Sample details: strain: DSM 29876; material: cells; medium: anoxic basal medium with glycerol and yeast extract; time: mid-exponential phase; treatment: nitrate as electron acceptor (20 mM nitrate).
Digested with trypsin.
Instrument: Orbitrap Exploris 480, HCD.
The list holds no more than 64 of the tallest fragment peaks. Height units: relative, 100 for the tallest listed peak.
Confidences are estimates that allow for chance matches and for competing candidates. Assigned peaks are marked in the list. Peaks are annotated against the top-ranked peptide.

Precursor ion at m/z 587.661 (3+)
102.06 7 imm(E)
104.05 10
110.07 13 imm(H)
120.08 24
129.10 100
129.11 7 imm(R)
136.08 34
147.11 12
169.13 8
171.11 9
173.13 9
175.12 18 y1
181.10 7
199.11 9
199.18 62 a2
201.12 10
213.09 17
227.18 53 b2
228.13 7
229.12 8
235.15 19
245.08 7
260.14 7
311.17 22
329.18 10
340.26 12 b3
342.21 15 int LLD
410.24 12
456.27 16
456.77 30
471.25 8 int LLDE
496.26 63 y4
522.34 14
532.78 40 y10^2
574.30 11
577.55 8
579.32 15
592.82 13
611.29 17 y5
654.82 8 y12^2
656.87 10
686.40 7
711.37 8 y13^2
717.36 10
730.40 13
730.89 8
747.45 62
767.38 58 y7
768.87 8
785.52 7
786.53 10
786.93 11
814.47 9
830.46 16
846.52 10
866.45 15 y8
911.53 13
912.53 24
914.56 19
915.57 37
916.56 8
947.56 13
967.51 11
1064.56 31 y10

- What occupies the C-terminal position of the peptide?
  Residue: arginine (R).

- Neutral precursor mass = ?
  Applying (m/z − 1.00728) × 3 yields 1759.961 Da.

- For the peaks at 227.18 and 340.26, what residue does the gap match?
  Between the peaks lies a gap of 113.08, matching leucine or isoleucine (L/I), for which the residue mass is 113.08.

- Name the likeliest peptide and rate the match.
  LLLLDEPTVGVDPHSR
Certainty: 99%